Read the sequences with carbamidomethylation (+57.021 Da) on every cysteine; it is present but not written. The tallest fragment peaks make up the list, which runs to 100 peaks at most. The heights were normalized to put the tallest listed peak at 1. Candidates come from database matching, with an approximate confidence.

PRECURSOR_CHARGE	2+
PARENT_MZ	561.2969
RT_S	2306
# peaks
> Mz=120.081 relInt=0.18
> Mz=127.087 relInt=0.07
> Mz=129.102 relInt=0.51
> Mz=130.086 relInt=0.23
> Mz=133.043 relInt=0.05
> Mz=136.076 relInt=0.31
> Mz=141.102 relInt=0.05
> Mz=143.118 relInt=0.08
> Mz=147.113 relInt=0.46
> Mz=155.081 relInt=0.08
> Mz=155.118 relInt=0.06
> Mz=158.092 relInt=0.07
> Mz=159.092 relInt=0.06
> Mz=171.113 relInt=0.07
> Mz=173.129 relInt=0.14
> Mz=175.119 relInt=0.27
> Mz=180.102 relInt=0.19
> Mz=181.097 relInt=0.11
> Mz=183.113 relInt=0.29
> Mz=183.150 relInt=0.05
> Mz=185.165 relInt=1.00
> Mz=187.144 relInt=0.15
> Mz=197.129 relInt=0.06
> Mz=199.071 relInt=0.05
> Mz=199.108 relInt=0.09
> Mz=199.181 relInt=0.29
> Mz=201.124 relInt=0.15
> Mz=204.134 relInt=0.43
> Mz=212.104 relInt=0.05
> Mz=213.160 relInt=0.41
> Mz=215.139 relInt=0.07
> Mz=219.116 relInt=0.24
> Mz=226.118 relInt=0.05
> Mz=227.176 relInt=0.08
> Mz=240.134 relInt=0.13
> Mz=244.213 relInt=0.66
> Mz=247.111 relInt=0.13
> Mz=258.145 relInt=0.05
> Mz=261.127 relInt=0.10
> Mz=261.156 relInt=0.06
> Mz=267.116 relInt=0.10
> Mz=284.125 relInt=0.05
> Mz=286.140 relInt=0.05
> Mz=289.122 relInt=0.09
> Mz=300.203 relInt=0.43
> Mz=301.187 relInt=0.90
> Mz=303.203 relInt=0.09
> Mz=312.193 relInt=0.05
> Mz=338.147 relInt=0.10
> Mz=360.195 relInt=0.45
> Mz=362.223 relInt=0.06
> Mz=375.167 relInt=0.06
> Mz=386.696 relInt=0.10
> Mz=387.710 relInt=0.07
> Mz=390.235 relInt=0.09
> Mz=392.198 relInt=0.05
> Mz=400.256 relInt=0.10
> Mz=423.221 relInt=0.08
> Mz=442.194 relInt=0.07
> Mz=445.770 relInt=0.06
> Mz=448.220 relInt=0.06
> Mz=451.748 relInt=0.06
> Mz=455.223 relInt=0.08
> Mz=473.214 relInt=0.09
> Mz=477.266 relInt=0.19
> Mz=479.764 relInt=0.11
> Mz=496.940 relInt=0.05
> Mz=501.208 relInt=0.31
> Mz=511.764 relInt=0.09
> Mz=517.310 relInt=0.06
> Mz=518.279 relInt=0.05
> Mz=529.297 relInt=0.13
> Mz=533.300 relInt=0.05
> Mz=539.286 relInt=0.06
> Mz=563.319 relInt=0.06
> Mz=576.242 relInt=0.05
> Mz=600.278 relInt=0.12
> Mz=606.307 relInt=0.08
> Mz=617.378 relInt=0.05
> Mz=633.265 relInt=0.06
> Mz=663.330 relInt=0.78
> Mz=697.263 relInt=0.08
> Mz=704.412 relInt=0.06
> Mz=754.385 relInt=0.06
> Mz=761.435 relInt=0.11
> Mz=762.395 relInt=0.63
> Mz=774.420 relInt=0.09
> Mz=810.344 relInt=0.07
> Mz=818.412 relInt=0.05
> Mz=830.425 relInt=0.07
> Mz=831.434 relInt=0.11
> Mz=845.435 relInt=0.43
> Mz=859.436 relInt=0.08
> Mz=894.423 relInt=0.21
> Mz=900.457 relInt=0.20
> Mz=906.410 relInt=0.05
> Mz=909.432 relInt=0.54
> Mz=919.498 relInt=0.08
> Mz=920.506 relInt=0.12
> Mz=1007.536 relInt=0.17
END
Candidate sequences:
- VIM(ox)VGESSVGK (very strong, 99%)
Modifications: oxidation on M3
Theoretical neutral mass: 1120.5798 Da
Precursor mass error: -0.5 ppm
Intensity explained: 43%
Source protein: Rab family GTPase (EHI_164900, C4M1Y3)
Position in protein: 80-90
Protein's organism: Entamoeba histolytica
Order not fixed by the main ion series: none
Identified fragments: 185.165 is a2, 663.330 is y7, 762.395 is y8, 909.432 is y9, 129.102 is y1-H2O, 147.113 is y1, 360.195 is b3, 204.134 is y2, 845.435 is y9-CH4SO, 213.160 is b2, 130.086 is y1-NH3, 900.457 is b9-H2O, 477.266 is y5, 529.297 is parent-CH4SO(2+), 479.764 is y10-CH4SO(2+), 303.203 is y3, 390.235 is y4, 511.764 is y10(2+), 606.307 is y6, 455.223 is y9(2+), 423.221 is y9-CH4SO(2+), 286.140 is int(VGE)

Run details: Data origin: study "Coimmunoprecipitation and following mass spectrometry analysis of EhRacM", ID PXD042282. Species sampled: Entamoeba histolytica HM-1:IMSS. Conditions of this sample: strain: HM-1:IMSS; material: trophozoites; genotype: HA-EhRacM overexpression; treatment: DSP crosslinking; medium: BIS medium; extract: anti-HA co-immunoprecipitation eluate. The peptides come from proteins digested with trypsin. Mass spectrometer used: Orbitrap Fusion Lumos.